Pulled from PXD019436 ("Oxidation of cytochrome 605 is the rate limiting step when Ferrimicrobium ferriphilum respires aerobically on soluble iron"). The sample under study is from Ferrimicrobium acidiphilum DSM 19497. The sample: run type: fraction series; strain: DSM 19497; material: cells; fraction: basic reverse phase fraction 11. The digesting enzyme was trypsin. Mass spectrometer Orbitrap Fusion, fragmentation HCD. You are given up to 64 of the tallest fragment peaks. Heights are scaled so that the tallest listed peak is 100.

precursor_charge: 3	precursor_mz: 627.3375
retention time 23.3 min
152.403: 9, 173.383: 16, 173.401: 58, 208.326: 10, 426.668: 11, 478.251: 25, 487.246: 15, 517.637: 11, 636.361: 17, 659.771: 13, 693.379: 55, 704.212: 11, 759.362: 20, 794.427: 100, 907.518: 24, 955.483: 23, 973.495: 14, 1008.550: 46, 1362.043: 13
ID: ATNKEQSITITGTTSLSK
How sure: good
Next best: none
PTMs: none
Chemical formula: C78H138N22O31
Explained intensity: 69%
Organism: Ferrimicrobium acidiphilum
Residues whose order the peaks leave open: A1-S7, T13-K18
Peak annotations:
b9-H2O^2	478.251
b9^2	487.246
y6	636.361
y7	693.379
b7	759.362
y8	794.427
y9	907.518
b9-H2O	955.483
b9	973.495
y10	1008.550